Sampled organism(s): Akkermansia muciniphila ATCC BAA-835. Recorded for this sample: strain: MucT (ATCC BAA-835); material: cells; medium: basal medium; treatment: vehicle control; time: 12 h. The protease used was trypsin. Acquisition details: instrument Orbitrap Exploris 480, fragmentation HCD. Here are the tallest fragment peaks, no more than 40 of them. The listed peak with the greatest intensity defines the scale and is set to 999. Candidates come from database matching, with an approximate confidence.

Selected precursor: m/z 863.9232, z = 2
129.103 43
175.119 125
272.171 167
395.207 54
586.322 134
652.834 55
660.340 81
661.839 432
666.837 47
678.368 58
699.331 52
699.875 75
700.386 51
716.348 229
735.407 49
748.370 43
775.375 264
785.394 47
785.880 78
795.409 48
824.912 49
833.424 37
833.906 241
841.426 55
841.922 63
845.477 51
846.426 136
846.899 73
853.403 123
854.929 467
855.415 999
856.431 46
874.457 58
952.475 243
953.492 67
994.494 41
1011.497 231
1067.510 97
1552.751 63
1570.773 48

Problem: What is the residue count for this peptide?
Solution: It contains 15 residues.

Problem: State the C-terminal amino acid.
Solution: Arginine (R)

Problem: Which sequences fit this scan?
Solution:
- AGFEVRDVHPSHYGR 99%

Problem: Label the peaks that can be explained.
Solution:
prec-NH3 2+: 855.42
prec-H2O 2+: 854.93
y11 2+: 661.84
b7: 775.38
y8: 952.48
b9: 1011.50
y6: 716.35
y1: 175.12
y7: 853.40
y9: 1067.51
b6: 660.34
b14: 1552.75
b8: 874.46
y11-H2O 2+: 652.83
y3: 395.21
y6-NH3: 699.33
b12 2+: 666.84
b8-H2O: 856.43
b13 2+: 748.37

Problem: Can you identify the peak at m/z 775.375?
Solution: The identity of the m/z 775.375 peak is b7: the first 7 residues (AGFEVRD), charge 1+.

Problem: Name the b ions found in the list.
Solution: b6, b7, b8, b9, b12, b13 and b14.